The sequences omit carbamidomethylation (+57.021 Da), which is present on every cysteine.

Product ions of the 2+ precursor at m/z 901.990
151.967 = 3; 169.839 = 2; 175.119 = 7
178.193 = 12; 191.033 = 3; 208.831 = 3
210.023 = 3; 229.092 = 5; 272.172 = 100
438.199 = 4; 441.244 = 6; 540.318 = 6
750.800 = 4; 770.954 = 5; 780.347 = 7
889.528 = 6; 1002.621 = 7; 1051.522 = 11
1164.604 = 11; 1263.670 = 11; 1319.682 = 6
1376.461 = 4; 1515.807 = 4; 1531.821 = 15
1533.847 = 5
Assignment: VLNNVVIHLLGDEDPR
Match confidence: confident, 99%
Modifications: none
Theoretical neutral mass: 1801.9686 Da
Share of listed intensity explained: 74%
Cleavages seen: 8 of 15
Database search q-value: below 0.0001
Protein match: Huntingtin (HTT, P42858)
Position in protein: 907-922
Taxon: Homo sapiens
Observed mass: 1801.965 Da
Explained peaks: 175.12 is y1, 272.17 is y2, 1051.52 is y9, 1164.60 is y10, 1263.67 is y11, 441.24 is b4, 540.32 is b5, 889.53 is b8, 1002.62 is b9, 1531.82 is b14, 229.09 is NN internal

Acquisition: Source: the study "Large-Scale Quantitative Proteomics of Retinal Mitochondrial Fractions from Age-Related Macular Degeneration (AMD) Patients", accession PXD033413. Sample organism: Homo sapiens. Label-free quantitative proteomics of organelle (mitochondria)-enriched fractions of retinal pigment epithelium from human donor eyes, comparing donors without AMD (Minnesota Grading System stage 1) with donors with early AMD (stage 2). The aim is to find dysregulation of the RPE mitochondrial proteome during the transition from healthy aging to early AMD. Sample conditions: material: retinal pigment epithelium, organelle-enriched fraction; clinical group: early AMD (Minnesota Grading System stage 2). The proteins had been digested by trypsin. The instrument in this experiment was Orbitrap Fusion Lumos.